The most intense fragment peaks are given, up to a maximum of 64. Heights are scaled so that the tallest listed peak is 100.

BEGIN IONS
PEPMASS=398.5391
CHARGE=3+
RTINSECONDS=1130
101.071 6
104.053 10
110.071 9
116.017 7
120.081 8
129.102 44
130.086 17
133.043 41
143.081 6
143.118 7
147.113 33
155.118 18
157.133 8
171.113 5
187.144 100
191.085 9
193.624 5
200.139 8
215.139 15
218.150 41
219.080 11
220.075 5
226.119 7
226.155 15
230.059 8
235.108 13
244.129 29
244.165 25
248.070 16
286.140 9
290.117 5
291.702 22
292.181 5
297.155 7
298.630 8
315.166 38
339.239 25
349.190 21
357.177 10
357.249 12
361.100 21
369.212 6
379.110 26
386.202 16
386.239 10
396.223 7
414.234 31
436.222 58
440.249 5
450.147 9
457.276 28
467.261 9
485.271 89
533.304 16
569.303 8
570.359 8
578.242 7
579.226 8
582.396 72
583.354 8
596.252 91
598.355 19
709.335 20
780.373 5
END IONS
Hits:
  KDAVALC[+57.0215]SMAK 0.99
Modified residues: carbamidomethylation on C7
Precursor error: +0.9 ppm
Intensity explained: 66%
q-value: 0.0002
Residues the ladder does not order: K1-D2
Annotation:
M immonium 104.053
y1-H2O 129.102
y1-NH3 130.086
C(cam) immonium 133.043
AV-CO internal 143.118
y1 147.113
AV internal 171.113
SM-CO internal 191.085
y2-H2O 200.139
y2 218.150
SM internal 219.080
C[+57.0215]S-CO internal 220.075
b2-H2O 226.119
C[+57.0215]S-H2O internal 230.059
b2 244.129
C[+57.0215]S internal 248.070
DAV internal 286.140
y5-NH3++ 290.117
b3-H2O 297.155
y5++ 298.630
b3 315.166
y3 349.190
DAVA internal 357.177
C[+57.0215]SM-H2O internal 361.100
C[+57.0215]SM internal 379.110
a4 386.239
b4-H2O 396.223
b4 414.234
y4 436.222
C[+57.0215]SMA internal 450.147
a5 457.276
b5-H2O 467.261
b5 485.271
a6 570.359
y5-H2O 578.242
y5-NH3 579.226
y5 596.252
b6 598.355
y6 709.335
y7 780.373

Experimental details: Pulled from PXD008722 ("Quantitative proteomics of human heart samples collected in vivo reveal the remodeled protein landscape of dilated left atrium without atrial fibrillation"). Sampled organism(s): Homo sapiens. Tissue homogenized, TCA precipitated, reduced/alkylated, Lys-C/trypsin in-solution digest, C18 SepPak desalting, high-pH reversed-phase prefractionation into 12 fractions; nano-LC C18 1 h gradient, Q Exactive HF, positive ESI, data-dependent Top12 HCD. Sample conditions: material: right atrium biopsy; clinical group: mitral valve regurgitation; fraction: 6. Digestion protease: trypsin. The spectra were recorded with HCD fragmentation.